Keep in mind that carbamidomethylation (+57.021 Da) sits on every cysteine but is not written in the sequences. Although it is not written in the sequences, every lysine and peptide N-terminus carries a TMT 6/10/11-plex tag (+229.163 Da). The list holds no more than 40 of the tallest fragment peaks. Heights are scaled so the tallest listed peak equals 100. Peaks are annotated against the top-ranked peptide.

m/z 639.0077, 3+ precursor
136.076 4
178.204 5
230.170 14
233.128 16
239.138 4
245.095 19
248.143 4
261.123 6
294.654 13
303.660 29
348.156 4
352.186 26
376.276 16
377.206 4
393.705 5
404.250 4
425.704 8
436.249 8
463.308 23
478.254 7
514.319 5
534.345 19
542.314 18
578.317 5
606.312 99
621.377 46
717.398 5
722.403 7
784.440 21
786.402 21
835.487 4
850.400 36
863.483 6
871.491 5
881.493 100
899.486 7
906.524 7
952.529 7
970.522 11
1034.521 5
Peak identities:
m/z 136.076: imm Y
m/z 230.170: intact tag
m/z 233.128: int. PY-CO
m/z 245.095: int. PM(+15.99)
m/z 261.123: int. PY
m/z 348.156: int. PYS
m/z 376.276: y1
m/z 377.206: b1
m/z 463.308: y2
m/z 478.254: b2
m/z 534.345: y3
m/z 542.314: b3-CH4SO
m/z 578.317: a3
m/z 606.312: b3
m/z 621.377: y4
m/z 784.440: y5
m/z 786.402: b5-CH4SO
m/z 850.400: b5
m/z 863.483: y6-H2O
m/z 881.493: y6
m/z 899.486: b6-CH4SO
m/z 952.529: y7
m/z 970.522: b7-CH4SO
m/z 1034.521: b7
Suggested sequence: M(+15.99)TQPM(+15.99)IAPYSASK [0.99]
Monoisotopic mass: 1913.9997 Da
Bond coverage: 11 of 12
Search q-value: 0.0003
Protein's organism: Mus musculus
Observed mass: 1914.001 Da
Order taken from the database: P4-M5

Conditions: Organism of origin: Mus musculus. Experimental condition: run type: fraction series; material: liver; genotype: Hlcs floxed; time: 24 h fasted; tmt mix: eGFP-injected control and iCre-injected Hlcs liver knockout; fraction: 3. The peptides result from digestion with trypsin. Run on Orbitrap Fusion Lumos, fragmented with HCD.